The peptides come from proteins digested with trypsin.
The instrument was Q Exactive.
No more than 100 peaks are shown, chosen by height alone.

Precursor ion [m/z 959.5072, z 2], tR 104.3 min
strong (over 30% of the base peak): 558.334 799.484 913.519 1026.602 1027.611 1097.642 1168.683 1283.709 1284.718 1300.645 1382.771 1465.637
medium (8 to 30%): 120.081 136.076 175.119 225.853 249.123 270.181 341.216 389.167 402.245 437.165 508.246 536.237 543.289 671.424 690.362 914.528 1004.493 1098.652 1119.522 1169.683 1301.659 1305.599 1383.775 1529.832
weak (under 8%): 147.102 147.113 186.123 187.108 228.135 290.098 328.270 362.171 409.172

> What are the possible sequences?
VSSDFVDAAINGAIGVINR
ID confidence: 0.99
Close rivals: nothing close

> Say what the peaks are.
120.081 -> Imm-F | 175.119 -> y1+ | 187.108 -> b2+ | 228.135 -> internal IN | 270.181 -> internal IGV | 290.098 -> internal SSD | 341.216 -> internal AIGV | 362.171 -> internal DFV | 389.167 -> b4+ | 402.245 -> y3+ | 437.165 -> internal SSDF | 536.237 -> b5+ | 558.334 -> y5+ | 671.424 -> y6+ | 799.484 -> y8+ | 913.519 -> y9+ | 914.528 -> y9+ 13C | 1026.602 -> y10+ | 1027.611 -> y10+ 13C | 1097.642 -> y11+ | 1098.652 -> y11+ 13C | 1119.522 -> b11+ | 1168.683 -> y12+ | 1169.683 -> y12+ 13C | 1283.709 -> y13+ | 1284.718 -> y13+ 13C | 1382.771 -> y14+ | 1383.775 -> y14+ 13C | 1529.832 -> y15+